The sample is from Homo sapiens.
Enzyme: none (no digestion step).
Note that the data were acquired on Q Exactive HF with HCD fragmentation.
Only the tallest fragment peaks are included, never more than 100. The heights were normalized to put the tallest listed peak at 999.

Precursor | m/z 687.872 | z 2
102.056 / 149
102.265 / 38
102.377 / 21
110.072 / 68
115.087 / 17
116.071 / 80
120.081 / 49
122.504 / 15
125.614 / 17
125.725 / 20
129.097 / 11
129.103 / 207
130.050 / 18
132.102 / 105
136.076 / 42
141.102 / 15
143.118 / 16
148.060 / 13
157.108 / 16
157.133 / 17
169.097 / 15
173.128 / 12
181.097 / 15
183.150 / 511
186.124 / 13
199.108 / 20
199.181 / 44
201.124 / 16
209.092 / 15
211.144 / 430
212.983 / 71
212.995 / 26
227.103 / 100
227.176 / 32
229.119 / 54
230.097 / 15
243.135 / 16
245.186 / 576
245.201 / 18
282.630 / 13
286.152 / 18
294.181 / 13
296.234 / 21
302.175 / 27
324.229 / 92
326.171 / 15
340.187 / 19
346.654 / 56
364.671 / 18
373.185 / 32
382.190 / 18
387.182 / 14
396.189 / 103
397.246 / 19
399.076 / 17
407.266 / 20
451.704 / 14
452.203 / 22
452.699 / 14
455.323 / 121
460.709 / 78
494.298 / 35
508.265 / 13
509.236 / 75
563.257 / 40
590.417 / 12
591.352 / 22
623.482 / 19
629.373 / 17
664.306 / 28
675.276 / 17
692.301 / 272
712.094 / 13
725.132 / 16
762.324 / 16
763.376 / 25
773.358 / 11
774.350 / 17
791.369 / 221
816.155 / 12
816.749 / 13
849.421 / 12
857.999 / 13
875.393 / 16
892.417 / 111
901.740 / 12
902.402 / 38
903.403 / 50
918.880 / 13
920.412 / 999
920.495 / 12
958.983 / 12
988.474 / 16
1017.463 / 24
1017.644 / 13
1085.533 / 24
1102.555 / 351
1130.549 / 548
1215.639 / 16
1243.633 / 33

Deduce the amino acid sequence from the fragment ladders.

At charge 2+, a precursor m/z of 687.872 gives a neutral mass of 1373.729 Da.

The y-ion series, read from the C-terminus, with a start of 19.018 (water plus a proton):
y1 132.102: +113.084 = L/I
y2 245.186: +113.084 = L/I
y4 455.323: +210.137 = a gap that could be L/I + P
From the end of the y ladder to the whole peptide (MH+): 919.41 = residues left unassigned

For the b series, read from the N-terminus and start from a proton (1.007):
b2 286.152: +285.145 = a gap that could be E + R, or V + W
b4 563.257: +277.105 = a gap that could be N + Y
b5 692.301: +129.044 = E
b6 791.369: +99.068 = V
b7 920.412: +129.043 = E
b8 1017.463: +97.051 = P
b9 1130.549: +113.086 = L/I
b10 1243.633: +113.084 = L/I
Beyond the last b ion, up to the whole peptide (MH+, less water): 113.09 = L/I

Reading, N- to C-terminus: {285.145}{277.105}EVEPLLL (unresolved stretches are given as masses). Leu and Ile weigh the same, so both are written L.

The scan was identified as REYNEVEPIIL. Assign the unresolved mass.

- RE: calculated 285.144, observed 285.145
- YN: calculated 277.106, observed 277.105
Calculated mass 1373.719 Da; observed 1373.729 Da.

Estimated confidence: near certain, 99%
Fragment assignments:
b7: 920.412
y2: 245.186
b9: 1130.549
PI-CO internal: 183.150
PI internal: 211.144
a9: 1102.555
b5: 692.301
b6: 791.369
Imm-E: 102.056
y4: 455.323
a7: 892.417
y1: 132.102
b6^2+: 396.189
EP internal: 227.103
PII internal: 324.229
b7^2+: 460.709
b8^2+: 509.236
b5^2+: 346.654
EV internal: 229.119
Imm-Y: 136.076
b4: 563.257
b7-H2O: 902.402
b10: 1243.633
y2-H2O: 227.176
a5: 664.306
a6: 763.376
b8: 1017.463
EP-CO internal: 199.108
EPI internal: 340.187
b2: 286.152
b5-NH3: 675.276
b6-NH3: 774.350
a10: 1215.639
EV-CO internal: 201.124
EP-H2O internal: 209.092
VEP internal: 326.171
b6-H2O^2+: 387.182
b7-H2O^2+: 451.704
b6-H2O: 773.358